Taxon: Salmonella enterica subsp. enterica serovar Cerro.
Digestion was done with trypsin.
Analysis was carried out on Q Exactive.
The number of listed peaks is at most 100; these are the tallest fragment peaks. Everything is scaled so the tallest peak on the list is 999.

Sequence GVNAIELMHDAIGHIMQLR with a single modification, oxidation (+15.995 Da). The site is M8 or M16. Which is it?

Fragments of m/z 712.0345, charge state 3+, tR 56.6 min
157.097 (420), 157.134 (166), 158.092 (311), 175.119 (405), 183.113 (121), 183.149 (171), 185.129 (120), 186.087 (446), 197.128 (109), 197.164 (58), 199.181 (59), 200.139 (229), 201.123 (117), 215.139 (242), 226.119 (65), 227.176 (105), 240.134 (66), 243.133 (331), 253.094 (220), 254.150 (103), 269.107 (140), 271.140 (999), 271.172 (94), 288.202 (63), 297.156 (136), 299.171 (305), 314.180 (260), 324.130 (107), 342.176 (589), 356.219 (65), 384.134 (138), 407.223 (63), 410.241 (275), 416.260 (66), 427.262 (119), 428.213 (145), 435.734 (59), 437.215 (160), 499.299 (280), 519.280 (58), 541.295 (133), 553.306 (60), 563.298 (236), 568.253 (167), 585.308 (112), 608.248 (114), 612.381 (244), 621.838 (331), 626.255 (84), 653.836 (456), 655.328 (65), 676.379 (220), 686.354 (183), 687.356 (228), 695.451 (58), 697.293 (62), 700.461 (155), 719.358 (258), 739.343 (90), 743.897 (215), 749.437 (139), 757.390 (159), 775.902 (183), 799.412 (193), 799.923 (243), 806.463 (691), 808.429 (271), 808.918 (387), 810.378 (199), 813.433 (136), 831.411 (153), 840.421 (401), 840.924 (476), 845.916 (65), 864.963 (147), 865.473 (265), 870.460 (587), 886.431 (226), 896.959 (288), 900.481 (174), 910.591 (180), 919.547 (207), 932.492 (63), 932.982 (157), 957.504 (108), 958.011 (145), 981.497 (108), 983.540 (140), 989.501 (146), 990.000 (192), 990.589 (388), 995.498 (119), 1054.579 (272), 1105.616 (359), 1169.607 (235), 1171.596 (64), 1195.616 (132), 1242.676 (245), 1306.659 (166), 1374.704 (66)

Result: site M16, GVNAIELMHDAIGHIM[+15.9949]QLR. Take y11++ at 653.836, y7+ at 870.460 and y9+ at 1054.579: this evidence fits M16 and not M8.

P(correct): 99%
Interpreted peaks: 271.140 b3+, 806.463 y7-CH4SO+, 342.176 b4+, 870.460 y7+, 840.924 y14++ isotope, 653.836 y11++, 157.097 b2+, 175.119 y1+, 840.421 y14++, 1105.616 y10-CH4SO+, 621.838 y11-CH4SO++, 158.092 y1-NH3+, 299.171 int. NAI, 896.959 y15++, 499.299 y4-CH4SO+, 1054.579 y9+, 314.180 a4+, 719.358 y12++, 612.381 y5-CH4SO+, 563.298 y4+, 1169.607 y10+, 687.356 y12-CH4SO++, 676.379 y5+, 743.897 y13-CH4SO++, 919.547 y8-CH4SO+, 990.000 y17++ isotope, 775.902 y13++, 1306.659 y11+, 437.215 int. HDAI, 831.411 y14-H2O++, 864.963 y15-CH4SO++, 989.501 y17++, 428.213 int. NAIE, 958.011 y17-CH4SO++ isotope, 983.540 y8+, 749.437 y6-CH4SO+, 384.134 int. MHD, 813.433 y6+, 585.308 y10++, 957.504 y17-CH4SO++, 324.130 int. HDA, 416.260 y3+, 356.219 int. IEL, 288.202 y2+, 407.223 y6++, 553.306 y10-CH4SO++, 435.734 y7++, 519.280 y9-NH3++